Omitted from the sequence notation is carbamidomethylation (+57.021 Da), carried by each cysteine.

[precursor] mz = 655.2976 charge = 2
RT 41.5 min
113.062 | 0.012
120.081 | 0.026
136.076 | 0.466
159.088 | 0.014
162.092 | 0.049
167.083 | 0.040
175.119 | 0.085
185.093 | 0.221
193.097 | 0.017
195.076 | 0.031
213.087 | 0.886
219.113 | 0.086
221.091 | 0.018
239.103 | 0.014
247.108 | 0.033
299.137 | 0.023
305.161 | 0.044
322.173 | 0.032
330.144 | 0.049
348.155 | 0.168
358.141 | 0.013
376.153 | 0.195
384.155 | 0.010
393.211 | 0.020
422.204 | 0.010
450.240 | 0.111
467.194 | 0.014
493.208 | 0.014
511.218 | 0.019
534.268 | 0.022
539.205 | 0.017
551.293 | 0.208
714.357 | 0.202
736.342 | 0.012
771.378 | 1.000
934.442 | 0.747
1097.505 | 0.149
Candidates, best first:
1. [Delta:H(2)C(2)]-EGYYGYTGAFR | 0.85
2. another sequence or form | 0.15
Modifications: an acetaldehyde adduct on the N-terminus | Precursor error: +2.4 ppm | Bonds covered: 6 of 10 | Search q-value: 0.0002 | From protein: Serotransferrin (TF, P02787) | Protein's organism: Homo sapiens | Observed mass: 1308.581 Da | Stretches of unproven order: E1-G2, T7-F10
Peak labels: 771.378 y7, 213.087 b2, 934.442 y8, 136.076 Y immonium, 185.093 a2, 551.293 y5, 714.357 y6, 376.153 b3, 348.155 a3, 1097.505 y9, 219.113 internal AF, 175.119 y1, 305.161 y2-NH3, 195.076 b2-H2O, 120.081 F immonium, 534.268 y5-NH3, 221.091 internal GY, 193.097 internal GY-CO, 358.141 b3-H2O, 384.155 internal GYY

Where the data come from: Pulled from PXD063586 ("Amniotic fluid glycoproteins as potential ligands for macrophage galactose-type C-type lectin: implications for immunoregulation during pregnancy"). The sample originates from Homo sapiens. The protease here was trypsin. Acquisition was done on Orbitrap Exploris 480.